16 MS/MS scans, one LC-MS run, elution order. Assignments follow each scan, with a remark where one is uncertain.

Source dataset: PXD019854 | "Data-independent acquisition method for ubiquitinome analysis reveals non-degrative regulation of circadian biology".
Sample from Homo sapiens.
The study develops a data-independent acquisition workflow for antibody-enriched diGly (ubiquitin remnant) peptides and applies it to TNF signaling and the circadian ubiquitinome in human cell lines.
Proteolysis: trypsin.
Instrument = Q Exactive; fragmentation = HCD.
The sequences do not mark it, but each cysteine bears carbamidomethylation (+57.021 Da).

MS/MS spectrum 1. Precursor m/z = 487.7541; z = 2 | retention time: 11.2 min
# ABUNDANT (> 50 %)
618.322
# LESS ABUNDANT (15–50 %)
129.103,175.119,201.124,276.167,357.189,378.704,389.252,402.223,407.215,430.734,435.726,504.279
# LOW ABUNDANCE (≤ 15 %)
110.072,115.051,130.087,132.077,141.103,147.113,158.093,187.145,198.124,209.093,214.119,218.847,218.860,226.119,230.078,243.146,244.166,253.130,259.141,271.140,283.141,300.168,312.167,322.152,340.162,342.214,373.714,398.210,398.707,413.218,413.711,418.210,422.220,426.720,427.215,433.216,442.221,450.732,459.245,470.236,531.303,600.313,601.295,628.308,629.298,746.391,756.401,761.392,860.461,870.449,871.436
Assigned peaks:
ion	m/z
y1-NH3	158.09
y1	175.12
internal-ND	230.08
y2-NH3	259.14
y2	276.17
b2-NH3	340.16
b2	357.19
y3	389.25
y6-NH3 2+	422.22
y6 2+	430.73
y4	504.28
y5-H2O	600.31
y5-NH3	601.30
y5	618.32
y6	860.46
Proposed sequence: NK[GG]NDLTR
Conf.: high
Also possible: -

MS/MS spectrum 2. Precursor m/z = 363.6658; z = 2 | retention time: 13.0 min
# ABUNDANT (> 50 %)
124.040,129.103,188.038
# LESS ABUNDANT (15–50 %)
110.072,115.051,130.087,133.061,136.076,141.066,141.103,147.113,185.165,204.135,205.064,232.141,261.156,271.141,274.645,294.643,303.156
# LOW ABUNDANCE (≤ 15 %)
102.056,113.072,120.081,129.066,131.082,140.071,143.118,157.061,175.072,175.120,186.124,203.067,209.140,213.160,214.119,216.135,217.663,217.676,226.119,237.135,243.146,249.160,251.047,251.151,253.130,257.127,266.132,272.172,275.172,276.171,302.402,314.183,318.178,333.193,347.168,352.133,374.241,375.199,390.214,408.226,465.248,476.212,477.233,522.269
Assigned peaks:
ion	m/z
F immonium	120.08
y1-H2O	129.10
y1-NH3	130.09
b2-CH4SO	141.07
y1	147.11
y2-H2O	186.12
y2	204.14
b2	205.06
y3-H2O	243.15
y3	261.16
y4-H2O	390.21
y4	408.23
y5	465.25
y6	522.27
Proposed sequence: M[Oxidation]GGGFGGK
Conf.: fairly high
Also possible: -

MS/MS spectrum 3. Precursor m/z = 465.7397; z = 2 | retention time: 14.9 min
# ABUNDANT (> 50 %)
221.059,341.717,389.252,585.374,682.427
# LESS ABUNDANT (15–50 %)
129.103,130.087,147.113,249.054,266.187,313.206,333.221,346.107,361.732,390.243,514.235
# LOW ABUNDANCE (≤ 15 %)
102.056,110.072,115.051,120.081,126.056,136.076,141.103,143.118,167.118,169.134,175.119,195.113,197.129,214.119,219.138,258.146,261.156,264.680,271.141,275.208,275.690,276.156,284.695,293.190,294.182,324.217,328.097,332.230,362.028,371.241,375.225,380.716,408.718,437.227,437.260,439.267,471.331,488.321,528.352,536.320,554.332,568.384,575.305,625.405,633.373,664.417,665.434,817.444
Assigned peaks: -
Proposed sequence: not identified

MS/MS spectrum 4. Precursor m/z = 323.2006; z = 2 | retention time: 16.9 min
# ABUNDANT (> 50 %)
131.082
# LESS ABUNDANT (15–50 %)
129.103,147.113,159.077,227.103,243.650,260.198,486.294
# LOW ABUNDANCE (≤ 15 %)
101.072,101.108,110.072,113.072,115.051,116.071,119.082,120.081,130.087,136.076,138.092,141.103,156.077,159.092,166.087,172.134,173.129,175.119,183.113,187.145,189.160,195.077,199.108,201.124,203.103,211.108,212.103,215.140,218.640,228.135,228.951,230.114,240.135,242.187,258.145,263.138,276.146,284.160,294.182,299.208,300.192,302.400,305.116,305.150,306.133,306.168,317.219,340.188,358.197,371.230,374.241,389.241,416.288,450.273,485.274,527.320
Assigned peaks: -
Proposed sequence: unassigned

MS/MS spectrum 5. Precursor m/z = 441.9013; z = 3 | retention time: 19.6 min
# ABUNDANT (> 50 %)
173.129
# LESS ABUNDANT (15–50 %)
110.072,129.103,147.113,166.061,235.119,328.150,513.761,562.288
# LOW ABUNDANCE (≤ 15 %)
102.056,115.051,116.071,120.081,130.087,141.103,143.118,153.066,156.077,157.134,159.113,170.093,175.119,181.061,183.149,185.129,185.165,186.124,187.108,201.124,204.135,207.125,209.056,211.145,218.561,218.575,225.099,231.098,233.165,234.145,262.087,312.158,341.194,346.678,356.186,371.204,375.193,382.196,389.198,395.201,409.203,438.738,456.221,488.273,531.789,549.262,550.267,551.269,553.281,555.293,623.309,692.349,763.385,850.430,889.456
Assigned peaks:
ion	m/z
H immonium	110.07
F immonium	120.08
y1-H2O	129.10
y1-NH3	130.09
y1	147.11
y2-H2O	186.12
y2-NH3	187.11
y2	204.14
y3	341.19
y6 2+	346.68
y7 2+	382.20
y4	456.22
y9 2+	488.27
y10 2+	531.79
y5	555.29
y6	692.35
y7	763.39
Proposed sequence: NFSIVAHVDHGK
Conf.: high
Also possible: -

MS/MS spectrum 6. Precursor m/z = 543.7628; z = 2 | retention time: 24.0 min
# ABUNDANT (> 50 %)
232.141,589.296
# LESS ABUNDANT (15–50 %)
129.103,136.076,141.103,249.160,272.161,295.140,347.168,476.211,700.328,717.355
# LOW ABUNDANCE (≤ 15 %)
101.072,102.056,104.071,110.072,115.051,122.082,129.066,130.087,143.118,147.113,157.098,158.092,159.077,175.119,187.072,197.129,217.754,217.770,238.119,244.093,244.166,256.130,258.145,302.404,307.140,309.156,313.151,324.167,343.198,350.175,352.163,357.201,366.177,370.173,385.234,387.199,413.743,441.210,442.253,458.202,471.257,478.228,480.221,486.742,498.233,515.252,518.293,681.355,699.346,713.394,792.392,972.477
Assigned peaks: -
Proposed sequence: no peptide assigned

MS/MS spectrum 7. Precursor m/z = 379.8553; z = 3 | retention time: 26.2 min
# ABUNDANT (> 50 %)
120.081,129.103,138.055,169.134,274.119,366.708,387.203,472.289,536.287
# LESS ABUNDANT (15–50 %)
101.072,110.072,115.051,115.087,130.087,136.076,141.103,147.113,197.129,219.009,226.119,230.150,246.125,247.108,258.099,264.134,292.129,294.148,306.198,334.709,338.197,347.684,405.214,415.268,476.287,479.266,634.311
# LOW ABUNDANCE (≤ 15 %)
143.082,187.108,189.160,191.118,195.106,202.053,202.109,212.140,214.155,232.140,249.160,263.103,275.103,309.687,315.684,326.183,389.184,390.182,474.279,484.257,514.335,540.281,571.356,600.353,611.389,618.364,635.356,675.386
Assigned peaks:
ion	m/z
a2	115.09
F immonium	120.08
b2	143.08
y2	232.14
y3	474.28
y4	634.31
Proposed sequence: AAFDVCK[GG]GR
Conf.: low
Also possible: -

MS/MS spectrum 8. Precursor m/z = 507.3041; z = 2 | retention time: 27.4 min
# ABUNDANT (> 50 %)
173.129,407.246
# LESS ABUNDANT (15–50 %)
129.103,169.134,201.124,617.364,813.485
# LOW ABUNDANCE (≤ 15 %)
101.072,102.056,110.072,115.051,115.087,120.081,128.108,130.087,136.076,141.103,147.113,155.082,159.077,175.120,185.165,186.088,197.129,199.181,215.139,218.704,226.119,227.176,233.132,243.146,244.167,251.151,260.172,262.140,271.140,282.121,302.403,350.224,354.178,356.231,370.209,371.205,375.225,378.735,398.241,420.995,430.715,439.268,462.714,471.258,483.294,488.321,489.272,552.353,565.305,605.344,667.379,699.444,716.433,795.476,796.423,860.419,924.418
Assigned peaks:
ion	m/z
y1-H2O	129.10
y1-NH3	130.09
y1	147.11
internal-VP-CO	169.13
a2	173.13
internal-VP	197.13
b2	201.12
y2	262.14
internal-K[GG]I	356.23
y3	375.23
y6-H2O 2+	398.24
y6 2+	407.25
internal-PVK[GG]	439.27
internal-K[GG]ID	471.26
internal-PVK[GG]I	552.35
y4	617.36
internal-PVK[GG]ID	667.38
y5	716.43
y6-H2O	795.48
y6	813.49
Proposed sequence: TVPVK[GG]IDK
Conf.: high
Also possible: -

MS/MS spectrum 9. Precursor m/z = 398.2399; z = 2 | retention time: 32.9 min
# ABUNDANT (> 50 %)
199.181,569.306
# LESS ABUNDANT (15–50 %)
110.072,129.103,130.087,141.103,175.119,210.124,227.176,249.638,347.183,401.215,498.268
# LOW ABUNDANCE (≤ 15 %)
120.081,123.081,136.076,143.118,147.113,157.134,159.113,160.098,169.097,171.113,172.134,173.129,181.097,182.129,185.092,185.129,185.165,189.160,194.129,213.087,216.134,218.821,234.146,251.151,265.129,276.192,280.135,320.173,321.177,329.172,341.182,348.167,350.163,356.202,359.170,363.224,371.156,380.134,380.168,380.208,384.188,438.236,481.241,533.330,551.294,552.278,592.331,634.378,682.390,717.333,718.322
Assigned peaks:
ion	m/z
internal-AP-CO	141.10
internal-IA-CO	157.13
internal-AP	169.10
y1	175.12
internal-IA	185.13
a2	199.18
b2	227.18
y4 2+	249.64
y3-NH3	384.19
y3	401.22
y4-NH3	481.24
y4	498.27
y5-H2O	551.29
y5-NH3	552.28
y5	569.31
y6	682.39
Proposed sequence: IIAPPER
Conf.: fairly high
Also possible: -

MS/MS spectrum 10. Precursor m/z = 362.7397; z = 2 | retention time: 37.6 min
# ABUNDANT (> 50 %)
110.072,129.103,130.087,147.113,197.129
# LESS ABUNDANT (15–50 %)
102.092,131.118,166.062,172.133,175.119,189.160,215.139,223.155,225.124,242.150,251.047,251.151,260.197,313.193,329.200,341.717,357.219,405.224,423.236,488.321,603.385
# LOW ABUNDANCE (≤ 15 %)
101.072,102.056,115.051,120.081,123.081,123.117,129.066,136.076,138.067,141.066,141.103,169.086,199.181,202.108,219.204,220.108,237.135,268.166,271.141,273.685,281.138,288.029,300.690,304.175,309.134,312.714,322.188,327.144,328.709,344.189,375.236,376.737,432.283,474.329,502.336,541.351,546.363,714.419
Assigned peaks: -
Proposed sequence: unknown

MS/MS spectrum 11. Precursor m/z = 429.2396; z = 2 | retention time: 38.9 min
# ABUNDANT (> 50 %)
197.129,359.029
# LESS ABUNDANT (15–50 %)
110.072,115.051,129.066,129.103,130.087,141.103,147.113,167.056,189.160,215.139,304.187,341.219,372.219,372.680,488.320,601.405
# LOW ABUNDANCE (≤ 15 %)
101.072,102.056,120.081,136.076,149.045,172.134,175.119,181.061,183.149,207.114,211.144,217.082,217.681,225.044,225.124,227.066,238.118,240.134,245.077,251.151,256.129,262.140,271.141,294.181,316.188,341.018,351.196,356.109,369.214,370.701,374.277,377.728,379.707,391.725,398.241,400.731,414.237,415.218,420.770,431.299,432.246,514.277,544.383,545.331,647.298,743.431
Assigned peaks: -
Proposed sequence: no reliable match

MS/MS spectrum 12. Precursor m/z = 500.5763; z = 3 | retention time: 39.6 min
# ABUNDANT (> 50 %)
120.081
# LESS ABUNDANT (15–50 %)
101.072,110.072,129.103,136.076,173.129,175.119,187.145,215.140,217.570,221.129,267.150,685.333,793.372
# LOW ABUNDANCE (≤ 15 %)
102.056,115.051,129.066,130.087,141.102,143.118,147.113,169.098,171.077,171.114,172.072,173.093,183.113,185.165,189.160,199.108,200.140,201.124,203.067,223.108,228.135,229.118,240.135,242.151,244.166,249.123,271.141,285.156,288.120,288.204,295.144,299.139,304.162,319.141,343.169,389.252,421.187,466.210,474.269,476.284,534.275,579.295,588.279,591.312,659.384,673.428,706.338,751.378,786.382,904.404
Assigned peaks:
ion	m/z
Q immonium	101.07
F immonium	120.08
y1-H2O	129.10
y1-NH3	130.09
y1	147.11
a2	267.15
internal-GNL	285.16
b2	295.14
internal-FGN	319.14
y2	389.25
b4	466.21
y3	476.28
b5	579.30
y4	591.31
y5	706.34
y6	793.37
y7-NH3	904.40
Proposed sequence: FFGNLQSDDSK[GG]K
Conf.: high
Also possible: -

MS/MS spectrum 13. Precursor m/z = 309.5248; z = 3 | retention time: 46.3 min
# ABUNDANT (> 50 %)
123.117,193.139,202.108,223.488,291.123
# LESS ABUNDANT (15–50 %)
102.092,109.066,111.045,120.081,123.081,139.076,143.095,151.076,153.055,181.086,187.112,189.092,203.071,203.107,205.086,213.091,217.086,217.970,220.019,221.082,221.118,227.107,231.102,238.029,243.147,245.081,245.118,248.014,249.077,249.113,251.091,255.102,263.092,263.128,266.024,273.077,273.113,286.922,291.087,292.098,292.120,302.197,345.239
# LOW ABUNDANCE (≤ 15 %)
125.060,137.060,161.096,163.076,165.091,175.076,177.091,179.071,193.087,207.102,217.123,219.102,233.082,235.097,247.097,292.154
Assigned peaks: -
Proposed sequence: unidentified

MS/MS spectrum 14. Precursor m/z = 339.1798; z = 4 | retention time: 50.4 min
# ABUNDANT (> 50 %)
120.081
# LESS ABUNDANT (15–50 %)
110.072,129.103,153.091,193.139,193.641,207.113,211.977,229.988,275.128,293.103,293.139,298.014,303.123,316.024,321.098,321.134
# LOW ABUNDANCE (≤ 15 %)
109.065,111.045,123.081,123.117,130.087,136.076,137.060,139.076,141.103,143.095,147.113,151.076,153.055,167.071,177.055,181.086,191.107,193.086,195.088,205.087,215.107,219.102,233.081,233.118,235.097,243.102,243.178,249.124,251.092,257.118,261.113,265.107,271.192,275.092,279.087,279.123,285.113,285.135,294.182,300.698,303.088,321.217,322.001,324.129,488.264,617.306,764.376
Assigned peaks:
ion	m/z
H immonium	110.07
F immonium	120.08
y1-H2O	129.10
y1-NH3	130.09
y1	147.11
y2	294.18
y4	488.26
y5	617.31
y6	764.38
Proposed sequence: LK[GG]SFFEGHFK
Conf.: medium
Also possible: -

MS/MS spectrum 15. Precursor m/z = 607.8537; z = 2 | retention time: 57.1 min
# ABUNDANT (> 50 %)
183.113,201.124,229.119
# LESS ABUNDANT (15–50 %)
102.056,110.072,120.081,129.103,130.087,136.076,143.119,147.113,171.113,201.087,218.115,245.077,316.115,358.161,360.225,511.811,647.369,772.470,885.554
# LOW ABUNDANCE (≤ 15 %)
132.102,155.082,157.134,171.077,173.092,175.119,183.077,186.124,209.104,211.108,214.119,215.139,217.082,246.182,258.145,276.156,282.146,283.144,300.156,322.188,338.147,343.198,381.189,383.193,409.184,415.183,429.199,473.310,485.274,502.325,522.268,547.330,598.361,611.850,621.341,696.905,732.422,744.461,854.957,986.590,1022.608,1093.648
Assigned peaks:
ion	m/z
a1	102.06
y1-H2O	129.10
y1-NH3	130.09
y1	147.11
a2	201.12
b2-H2O	211.11
b2	229.12
y2-H2O	258.15
y2	276.16
internal-LEK[GG]	485.27
y4	502.33
internal-LEK[GG]L	598.36
y5	744.46
y7	986.59
Proposed sequence: EVLEK[GG]LIEK
Conf.: medium
Also possible: -

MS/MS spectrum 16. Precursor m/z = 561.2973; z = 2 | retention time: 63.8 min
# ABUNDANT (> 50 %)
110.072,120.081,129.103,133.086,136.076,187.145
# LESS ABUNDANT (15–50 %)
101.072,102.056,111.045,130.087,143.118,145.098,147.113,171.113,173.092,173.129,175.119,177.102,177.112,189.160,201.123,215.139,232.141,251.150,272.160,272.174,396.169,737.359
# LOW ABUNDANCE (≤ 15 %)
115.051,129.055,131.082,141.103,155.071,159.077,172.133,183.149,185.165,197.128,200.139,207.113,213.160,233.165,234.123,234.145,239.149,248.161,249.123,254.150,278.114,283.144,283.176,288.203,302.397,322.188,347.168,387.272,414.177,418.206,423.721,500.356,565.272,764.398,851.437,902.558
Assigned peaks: -
Proposed sequence: none found